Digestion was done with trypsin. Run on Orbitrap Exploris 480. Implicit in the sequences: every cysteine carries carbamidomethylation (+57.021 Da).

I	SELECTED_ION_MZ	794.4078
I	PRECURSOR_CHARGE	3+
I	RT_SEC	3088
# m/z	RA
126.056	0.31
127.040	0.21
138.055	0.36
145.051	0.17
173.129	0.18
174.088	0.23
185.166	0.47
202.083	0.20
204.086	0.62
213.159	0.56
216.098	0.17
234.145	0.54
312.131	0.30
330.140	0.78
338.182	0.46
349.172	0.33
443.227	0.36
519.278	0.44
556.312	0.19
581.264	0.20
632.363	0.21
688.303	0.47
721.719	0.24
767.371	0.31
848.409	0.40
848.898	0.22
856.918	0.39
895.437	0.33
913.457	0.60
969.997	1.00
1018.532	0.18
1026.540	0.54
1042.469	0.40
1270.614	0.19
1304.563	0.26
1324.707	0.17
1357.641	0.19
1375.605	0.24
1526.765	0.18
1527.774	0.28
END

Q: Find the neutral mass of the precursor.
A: In daltons, 2380.202, from (m/z − 1.00728) × 3.

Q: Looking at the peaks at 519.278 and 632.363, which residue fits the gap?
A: The separation is 113.085, consistent with leucine or isoleucine (L/I) at residue mass 113.084.

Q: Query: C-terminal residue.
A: K, that is, lysine.

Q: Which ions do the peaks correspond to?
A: 174.088 (a2); 202.083 (b2); 216.098 (int. SQ); 234.145 (y2); 312.131 (b3-18); 330.140 (b3); 349.172 (y3); 443.227 (b4); 519.278 (y5); 556.312 (b5); 632.363 (y6); 848.409 (y16-17(2+)); 856.918 (y16(2+)); 913.457 (y17(2+)); 969.997 (y18(2+)); 1018.532 (y10); 1026.540 (y19(2+)); 1270.614 (y12); 1357.641 (y13)

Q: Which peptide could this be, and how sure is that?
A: NSQILIQNLSHDNSNAIAVDSK
Assignment confidence: 99%
Other possibilities: none
Looks chimeric with: VLADFM[+15.9949]QSVQDYR (2+), giving 213.159 (b2); 338.182 (y2); 767.371 (y6); 1042.469 (y8); 1304.563 (y10); 1375.605 (y11)